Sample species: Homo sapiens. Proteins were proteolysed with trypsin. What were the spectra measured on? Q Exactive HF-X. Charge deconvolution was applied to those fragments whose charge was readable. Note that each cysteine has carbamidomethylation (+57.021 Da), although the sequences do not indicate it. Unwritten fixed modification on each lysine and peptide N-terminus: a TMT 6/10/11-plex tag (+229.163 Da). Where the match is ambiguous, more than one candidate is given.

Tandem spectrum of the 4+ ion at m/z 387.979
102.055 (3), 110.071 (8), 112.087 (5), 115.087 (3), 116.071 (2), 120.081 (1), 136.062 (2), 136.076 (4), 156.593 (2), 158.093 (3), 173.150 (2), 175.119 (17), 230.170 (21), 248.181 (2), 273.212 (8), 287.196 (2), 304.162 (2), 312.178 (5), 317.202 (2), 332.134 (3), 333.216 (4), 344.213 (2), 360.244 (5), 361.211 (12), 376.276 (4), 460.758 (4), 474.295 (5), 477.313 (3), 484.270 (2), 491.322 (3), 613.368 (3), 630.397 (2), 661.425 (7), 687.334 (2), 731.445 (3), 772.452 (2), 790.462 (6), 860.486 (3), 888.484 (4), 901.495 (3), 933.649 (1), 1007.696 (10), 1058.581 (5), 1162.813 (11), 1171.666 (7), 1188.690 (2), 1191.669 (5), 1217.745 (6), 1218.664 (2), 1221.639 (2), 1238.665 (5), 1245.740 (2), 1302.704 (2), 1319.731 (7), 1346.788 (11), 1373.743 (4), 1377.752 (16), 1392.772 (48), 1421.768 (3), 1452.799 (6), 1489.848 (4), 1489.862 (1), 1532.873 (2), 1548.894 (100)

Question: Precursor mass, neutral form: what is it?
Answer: 1547.887 Da, obtained as 4 × (m/z − 1.00728).

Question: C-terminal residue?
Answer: Arginine, written R.

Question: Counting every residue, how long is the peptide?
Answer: 8 residues in total.

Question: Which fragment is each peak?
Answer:
175.119 y1 +R
304.162 y2 +E
661.425 y3 +K
790.462 y4 +E
1188.690 y7 +LRE
361.211 b1 +M
474.295 b2 +L
630.397 b3 +R
888.484 b5 +EE
1245.740 b6 +K
158.093 y1-NH3
772.452 y4-H2O
901.495 y5-H2O
1058.581 y6-NH3
1171.666 y7-NH3
613.368 b3-NH3
333.216 a1
860.486 a5
1217.745 a6
1548.894 prec
102.055 imm(E)
112.087 imm(R-NH3)
230.170 tag ion

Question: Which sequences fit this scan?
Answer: MLREEKER
Confidence in the match: almost certain, 99%

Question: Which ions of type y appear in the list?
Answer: y1, y2, y3, y4 and y7.

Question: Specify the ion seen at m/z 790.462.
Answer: At m/z 790.462: y4, corresponding to the last 4 residues (EKER), charge 1+.